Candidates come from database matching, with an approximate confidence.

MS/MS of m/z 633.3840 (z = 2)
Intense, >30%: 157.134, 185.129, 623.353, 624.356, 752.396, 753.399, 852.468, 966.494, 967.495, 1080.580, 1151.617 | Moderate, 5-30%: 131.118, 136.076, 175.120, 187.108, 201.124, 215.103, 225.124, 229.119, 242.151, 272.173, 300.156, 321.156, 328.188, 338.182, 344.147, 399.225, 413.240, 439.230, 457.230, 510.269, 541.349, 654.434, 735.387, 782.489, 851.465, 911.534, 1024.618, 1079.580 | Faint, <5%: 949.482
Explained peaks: 175.120 (y_1); 225.124 (b_2-NH3); 242.151 (b_2); 272.173 (y_2); 541.349 (y_5); 654.434 (y_6); 782.489 (y_7); 911.534 (y_8); 1024.618 (y_9)
Putative peptide: LQLEQLGLVPR (confidence 0.90)
PTMs: none
Calculated mass: 1264.7503 Da
Precursor mass error: +2.5 ppm
Matched intensity: 10%
Bonds covered: 7 of 10
Protein's organism: Homo sapiens
Neutral mass: 1264.753 Da

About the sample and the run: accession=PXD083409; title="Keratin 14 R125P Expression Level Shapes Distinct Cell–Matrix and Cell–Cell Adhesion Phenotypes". Biological source: Homo sapiens. Experimental condition: material: integrin adhesion complexes from keratinocytes; time: 72 h culture; extract: DTBP-crosslinked integrin adhesion complex isolation, in-gel trypsin digestion. Proteolysis was carried out with trypsin. The spectra were recorded on Q Exactive HF.